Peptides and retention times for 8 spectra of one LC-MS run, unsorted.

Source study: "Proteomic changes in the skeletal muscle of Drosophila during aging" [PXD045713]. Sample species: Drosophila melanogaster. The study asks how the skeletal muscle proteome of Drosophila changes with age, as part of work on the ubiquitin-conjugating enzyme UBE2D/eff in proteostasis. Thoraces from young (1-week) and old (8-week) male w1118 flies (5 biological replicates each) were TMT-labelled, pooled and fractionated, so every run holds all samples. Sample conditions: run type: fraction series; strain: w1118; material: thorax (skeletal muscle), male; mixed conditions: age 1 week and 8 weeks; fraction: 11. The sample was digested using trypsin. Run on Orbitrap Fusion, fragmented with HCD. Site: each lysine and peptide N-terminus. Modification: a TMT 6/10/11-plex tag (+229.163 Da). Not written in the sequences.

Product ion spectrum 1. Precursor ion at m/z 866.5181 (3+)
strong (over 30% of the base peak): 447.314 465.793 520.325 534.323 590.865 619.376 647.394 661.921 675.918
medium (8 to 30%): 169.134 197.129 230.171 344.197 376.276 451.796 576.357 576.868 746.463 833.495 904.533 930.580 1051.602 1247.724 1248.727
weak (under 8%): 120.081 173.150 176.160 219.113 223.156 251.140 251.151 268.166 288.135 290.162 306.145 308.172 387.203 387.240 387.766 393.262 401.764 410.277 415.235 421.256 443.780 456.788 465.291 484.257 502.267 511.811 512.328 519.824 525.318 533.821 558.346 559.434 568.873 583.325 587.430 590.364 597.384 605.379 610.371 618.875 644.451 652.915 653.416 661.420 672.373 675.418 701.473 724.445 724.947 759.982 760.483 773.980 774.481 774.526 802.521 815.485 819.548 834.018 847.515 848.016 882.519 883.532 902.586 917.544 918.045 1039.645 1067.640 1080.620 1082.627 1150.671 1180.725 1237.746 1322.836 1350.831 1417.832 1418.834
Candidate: KGGTQHLGLPVFASVAEAK (0.99)
Ion assignments:
- y1, 376.276
- y2, 447.314
- y3, 576.357
- y4, 647.394
- y5, 746.463
- y6, 833.495
- y7, 904.533
- y8, 1051.602
- y9, 1150.671
- y10, 1247.724
- y12, 1417.832
- b1, 587.430
- b2, 644.451
- b3, 701.473
- b4, 802.521
- b4^2+, 401.764
- b5, 930.580
- b5^2+, 465.793
- b6, 1067.640
- b6^2+, 534.323
- b7, 1180.725
- b7^2+, 590.865
- b8, 1237.746
- b8^2+, 619.376
- b9, 1350.831
- b9^2+, 675.918
- b10^2+, 724.445
- b11^2+, 773.980
- b12^2+, 847.515
- y3-H2O, 558.346
- y6-H2O, 815.485
- b5-H2O^2+, 456.788
- b6-H2O^2+, 525.318
- b8-H2O^2+, 610.371
- b14-H2O^2+, 917.544
- a1, 559.434
- a4, 774.526
- a5, 902.586
- a6, 1039.645
- a9, 1322.836
- PV-CO internal, 169.134
- PV internal, 197.129
- FA internal, 219.113
- HL-CO internal, 223.156
- HL internal, 251.151
- GLP internal, 268.166
- FAS-H2O internal, 288.135
- FAS internal, 306.145
- HLG internal, 308.172
- PVF internal, 344.197
- PVFA internal, 415.235
- HLGL internal, 421.256
- PVFAS internal, 502.267
- imm. F, 120.081
- intact tag, 230.171
- b10^2+ 13C, 724.947
- b11^2+ 13C, 774.481
- b12^2+ 13C, 848.016
- b14-H2O^2+ 13C, 918.045
- y10 13C, 1248.727
- y12 13C, 1418.834
Eluted at 75.6 min

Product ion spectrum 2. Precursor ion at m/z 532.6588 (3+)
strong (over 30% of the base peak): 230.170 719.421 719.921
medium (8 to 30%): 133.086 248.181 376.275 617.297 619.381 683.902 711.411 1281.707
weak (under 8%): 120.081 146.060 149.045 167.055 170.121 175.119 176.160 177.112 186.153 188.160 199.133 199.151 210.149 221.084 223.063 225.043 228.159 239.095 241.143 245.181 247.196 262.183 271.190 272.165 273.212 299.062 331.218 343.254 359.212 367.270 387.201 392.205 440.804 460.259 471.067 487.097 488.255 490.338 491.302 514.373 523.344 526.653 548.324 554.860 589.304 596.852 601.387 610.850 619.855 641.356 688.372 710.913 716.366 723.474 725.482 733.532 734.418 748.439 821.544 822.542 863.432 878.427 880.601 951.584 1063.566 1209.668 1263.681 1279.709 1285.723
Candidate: EEEVFKK (0.99)
Ion assignments:
- y1, 376.275
- y2, 733.532
- y2^2+, 367.270
- y3, 880.601
- y3^2+, 440.804
- y4^2+, 490.338
- y5^2+, 554.860
- y6^2+, 619.381
- b1, 359.212
- b2, 488.255
- b3, 617.297
- b4, 716.366
- b5, 863.432
- b6^2+, 610.850
- a1, 331.218
- a2, 460.259
- a3, 589.304
- a4, 688.372
- parent-H2O^3+, 526.653
- imm. F, 120.081
- intact tag, 230.170
Eluted at 147.5 min

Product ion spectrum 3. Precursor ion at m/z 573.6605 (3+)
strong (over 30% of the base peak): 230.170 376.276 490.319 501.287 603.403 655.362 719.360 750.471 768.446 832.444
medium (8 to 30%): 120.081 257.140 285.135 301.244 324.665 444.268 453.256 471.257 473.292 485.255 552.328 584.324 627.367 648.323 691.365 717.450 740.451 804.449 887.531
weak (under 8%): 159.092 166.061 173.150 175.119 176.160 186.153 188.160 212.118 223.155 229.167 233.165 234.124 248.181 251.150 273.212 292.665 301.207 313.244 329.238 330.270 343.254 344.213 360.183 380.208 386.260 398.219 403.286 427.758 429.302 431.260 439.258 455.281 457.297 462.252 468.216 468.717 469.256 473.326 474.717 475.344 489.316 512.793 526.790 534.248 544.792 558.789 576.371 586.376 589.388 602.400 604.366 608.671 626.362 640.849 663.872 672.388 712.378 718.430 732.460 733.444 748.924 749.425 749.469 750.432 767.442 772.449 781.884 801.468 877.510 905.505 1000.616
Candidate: VGDM[Oxidation]ALHFLNK (0.99)
Ion assignments:
- y1, 376.276
- y2, 490.319
- y3, 603.403
- y4, 750.471
- y5, 887.531
- y5^2+, 444.268
- y6, 1000.616
- b1, 329.238
- b2, 386.260
- b3, 501.287
- b4, 648.323
- b5, 719.360
- b6, 832.444
- b7^2+, 485.255
- b8^2+, 558.789
- y3-NH3, 586.376
- y4-H2O, 732.460
- y4-NH3, 733.444
- b4-CH4SO, 584.324
- b5-CH4SO, 655.362
- b6-CH4SO, 768.446
- b7-CH4SO, 905.505
- a1, 301.244
- a3, 473.292
- a5, 691.365
- a6, 804.449
- parent-CH4SO^3+, 552.328
- LH-CO internal, 223.155
- LH internal, 251.150
- HF-CO internal, 257.140
- HF internal, 285.135
- LHF internal, 398.219
- ALHF internal, 469.256
- imm. F, 120.081
- intact tag, 230.170
Eluted at 72.3 min

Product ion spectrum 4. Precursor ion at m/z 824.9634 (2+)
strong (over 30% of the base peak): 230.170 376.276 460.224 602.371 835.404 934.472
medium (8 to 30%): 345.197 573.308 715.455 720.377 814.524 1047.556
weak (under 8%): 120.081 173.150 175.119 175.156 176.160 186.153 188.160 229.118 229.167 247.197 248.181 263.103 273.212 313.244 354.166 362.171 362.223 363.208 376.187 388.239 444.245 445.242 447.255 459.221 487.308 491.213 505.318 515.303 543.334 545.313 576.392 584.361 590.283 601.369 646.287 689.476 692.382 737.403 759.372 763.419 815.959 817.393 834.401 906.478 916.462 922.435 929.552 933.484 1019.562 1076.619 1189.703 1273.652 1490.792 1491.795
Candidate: DDLFDVIPEK (0.99)
Ion assignments:
- y1, 376.276
- y2, 505.318
- y3, 602.371
- y4, 715.455
- y5, 814.524
- y6, 929.552
- y7, 1076.619
- y8, 1189.703
- b1, 345.197
- b2, 460.224
- b3, 573.308
- b4, 720.377
- b5, 835.404
- b6, 934.472
- b7, 1047.556
- b9, 1273.652
- y2-H2O, 487.308
- y3-H2O, 584.361
- b5-H2O, 817.393
- b6-H2O, 916.462
- a3, 545.313
- a4, 692.382
- a6, 906.478
- a7, 1019.562
- parent-H2O^2+, 815.959
- DL internal, 229.118
- FD internal, 263.103
- FDV internal, 362.171
- DLF internal, 376.187
- DLFD internal, 491.213
- imm. F, 120.081
- intact tag, 230.170
Eluted at 102.7 min

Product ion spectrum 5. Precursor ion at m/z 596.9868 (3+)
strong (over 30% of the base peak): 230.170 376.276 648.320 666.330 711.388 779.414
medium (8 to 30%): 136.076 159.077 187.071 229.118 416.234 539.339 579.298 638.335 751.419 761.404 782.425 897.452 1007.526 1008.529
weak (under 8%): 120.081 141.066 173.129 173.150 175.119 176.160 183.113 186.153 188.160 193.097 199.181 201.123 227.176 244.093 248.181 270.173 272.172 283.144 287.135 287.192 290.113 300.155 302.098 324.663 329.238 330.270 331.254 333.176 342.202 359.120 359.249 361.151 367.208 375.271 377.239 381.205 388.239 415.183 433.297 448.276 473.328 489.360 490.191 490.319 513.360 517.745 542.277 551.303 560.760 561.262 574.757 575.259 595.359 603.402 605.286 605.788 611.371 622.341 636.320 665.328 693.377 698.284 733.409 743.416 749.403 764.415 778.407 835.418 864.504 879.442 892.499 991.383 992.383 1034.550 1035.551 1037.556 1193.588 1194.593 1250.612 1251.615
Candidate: GEYSLIDADGYK (0.99)
Ion assignments:
- y1, 376.276
- y2, 539.339
- y2^2+, 270.173
- y4, 711.388
- y5, 782.425
- y6, 897.452
- b1, 287.192
- b2, 416.234
- b3, 579.298
- b4, 666.330
- b5, 779.414
- b6, 892.499
- b7, 1007.526
- b9, 1193.588
- b10, 1250.612
- y1-NH3, 359.249
- y4-H2O, 693.377
- y5-H2O, 764.415
- y6-H2O, 879.442
- b4-H2O, 648.320
- b5-H2O, 761.404
- a2, 388.239
- a3, 551.303
- a4, 638.335
- a5, 751.419
- a6, 864.504
- DA-CO internal, 159.077
- SL-CO internal, 173.129
- SL-H2O internal, 183.113
- DA internal, 187.071
- LI-CO internal, 199.181
- SL internal, 201.123
- LI internal, 227.176
- ID internal, 229.118
- ADG internal, 244.093
- IDA internal, 300.155
- DAD internal, 302.098
- LID internal, 342.202
- DADG internal, 359.120
- IDAD internal, 415.183
- imm. Y, 136.076
- intact tag, 230.170
- b7 13C, 1008.529
- b9 13C, 1194.593
Eluted at 67.4 min

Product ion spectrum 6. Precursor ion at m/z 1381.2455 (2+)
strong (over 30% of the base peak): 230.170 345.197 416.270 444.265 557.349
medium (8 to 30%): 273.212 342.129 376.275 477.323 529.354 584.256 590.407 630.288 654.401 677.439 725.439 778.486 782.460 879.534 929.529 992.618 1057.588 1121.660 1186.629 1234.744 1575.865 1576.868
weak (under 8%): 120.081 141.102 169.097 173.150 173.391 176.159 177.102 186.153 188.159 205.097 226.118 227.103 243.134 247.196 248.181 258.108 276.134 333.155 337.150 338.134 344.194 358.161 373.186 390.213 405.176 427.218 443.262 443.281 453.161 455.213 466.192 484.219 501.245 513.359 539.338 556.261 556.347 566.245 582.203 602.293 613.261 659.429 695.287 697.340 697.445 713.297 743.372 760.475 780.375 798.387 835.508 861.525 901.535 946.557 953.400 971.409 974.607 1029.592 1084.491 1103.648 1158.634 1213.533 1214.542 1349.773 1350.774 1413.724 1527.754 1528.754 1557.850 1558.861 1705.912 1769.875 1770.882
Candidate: DVLPAGFQEPEDLEITTSLTK (0.99)
Ion assignments:
- y1, 376.275
- y2, 477.323
- y3, 590.407
- y4, 677.439
- y5, 778.486
- y6, 879.534
- y7, 992.618
- y8, 1121.660
- y9, 1234.744
- y10, 1349.773
- y12, 1575.865
- b1, 345.197
- b2, 444.265
- b3, 557.349
- b4, 654.401
- b5, 725.439
- b6, 782.460
- b7, 929.529
- b8, 1057.588
- b9, 1186.629
- b12, 1527.754
- b14, 1769.875
- y4-H2O, 659.429
- y5-H2O, 760.475
- y6-H2O, 861.525
- y7-H2O, 974.607
- y8-H2O, 1103.648
- y12-H2O, 1557.850
- b3-H2O, 539.338
- a2, 416.270
- a3, 529.354
- a5, 697.445
- a7, 901.535
- a8, 1029.592
- a9, 1158.634
- PA-CO internal, 141.102
- PA internal, 169.097
- GF-CO internal, 177.102
- GF internal, 205.097
- PAG internal, 226.118
- EP internal, 227.103
- LE internal, 243.134
- QE internal, 258.108
- FQ internal, 276.134
- GFQ internal, 333.155
- PED internal, 342.129
- EDL internal, 358.161
- PAGF internal, 373.186
- FQE internal, 405.176
- PEDL internal, 455.213
- PAGFQ internal, 501.245
- PEDLE internal, 584.256
- PAGFQE internal, 630.288
- PEDLEI internal, 697.340
- imm. F, 120.081
- intact tag, 230.170
- b12 13C, 1528.754
- y12-H2O 13C, 1558.861
- y12 13C, 1576.868
- b14 13C, 1770.882
Eluted at 118.6 min

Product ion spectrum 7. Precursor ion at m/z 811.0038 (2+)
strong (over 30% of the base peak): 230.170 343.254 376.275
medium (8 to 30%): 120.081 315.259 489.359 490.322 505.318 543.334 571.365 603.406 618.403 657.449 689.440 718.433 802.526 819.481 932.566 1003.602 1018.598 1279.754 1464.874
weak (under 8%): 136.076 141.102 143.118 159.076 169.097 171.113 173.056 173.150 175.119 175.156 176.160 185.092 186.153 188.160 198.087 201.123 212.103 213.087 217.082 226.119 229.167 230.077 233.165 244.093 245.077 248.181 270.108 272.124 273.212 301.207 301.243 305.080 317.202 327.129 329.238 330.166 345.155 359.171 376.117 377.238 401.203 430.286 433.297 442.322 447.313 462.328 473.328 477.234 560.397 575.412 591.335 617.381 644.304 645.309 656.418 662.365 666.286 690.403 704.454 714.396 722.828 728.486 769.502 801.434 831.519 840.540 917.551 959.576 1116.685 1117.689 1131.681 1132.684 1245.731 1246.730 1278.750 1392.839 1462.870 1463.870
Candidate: IFITDLALEK (0.99)
Ion assignments:
- y1, 376.275
- y2, 505.318
- y3, 618.403
- y4, 689.440
- y5, 802.526
- y6, 917.551
- y7, 1018.598
- y8, 1131.681
- y9, 1278.750
- b1, 343.254
- b2, 490.322
- b3, 603.406
- b4, 704.454
- b5, 819.481
- b6, 932.566
- b7, 1003.602
- b8, 1116.685
- b9, 1245.731
- a1, 315.259
- a2, 462.328
- a3, 575.412
- TD internal, 217.082
- ITD internal, 330.166
- TDLA internal, 401.203
- FITD internal, 477.234
- imm. F, 120.081
- intact tag, 230.170
- b8 13C, 1117.689
- b9 13C, 1246.730
- y9 13C, 1279.754
Eluted at 122.9 min

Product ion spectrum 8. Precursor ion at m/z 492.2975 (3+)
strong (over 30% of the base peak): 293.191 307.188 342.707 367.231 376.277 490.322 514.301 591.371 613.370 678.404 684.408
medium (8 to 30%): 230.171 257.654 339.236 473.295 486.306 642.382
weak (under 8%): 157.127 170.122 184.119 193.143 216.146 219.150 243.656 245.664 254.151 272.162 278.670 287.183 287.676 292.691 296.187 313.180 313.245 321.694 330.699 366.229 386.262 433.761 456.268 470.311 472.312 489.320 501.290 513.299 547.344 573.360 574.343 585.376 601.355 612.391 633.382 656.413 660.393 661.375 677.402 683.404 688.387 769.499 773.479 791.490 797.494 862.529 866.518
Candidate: HFVALSTNK (0.99)
Ion assignments:
- y1, 376.277
- y2, 490.322
- y2^2+, 245.664
- y3, 591.371
- y3^2+, 296.187
- y4, 678.404
- y5, 791.490
- y6, 862.529
- b1, 367.231
- b1^2+, 184.119
- b2, 514.301
- b2^2+, 257.654
- b3, 613.370
- b3^2+, 307.188
- b4, 684.408
- b4^2+, 342.707
- b5, 797.494
- y2-H2O, 472.312
- y2-NH3, 473.295
- y3-H2O, 573.360
- y3-NH3, 574.343
- y3-H2O^2+, 287.183
- y3-NH3^2+, 287.676
- y4-H2O, 660.393
- y4-NH3, 661.375
- y4-H2O^2+, 330.699
- y5-H2O, 773.479
- b6-H2O, 866.518
- b6-H2O^2+, 433.761
- a1, 339.236
- a2, 486.306
- a3, 585.376
- a4, 656.413
- a5, 769.499
- ALS-H2O internal, 254.151
- ALS internal, 272.162
- intact tag, 230.171
Eluted at 40.7 min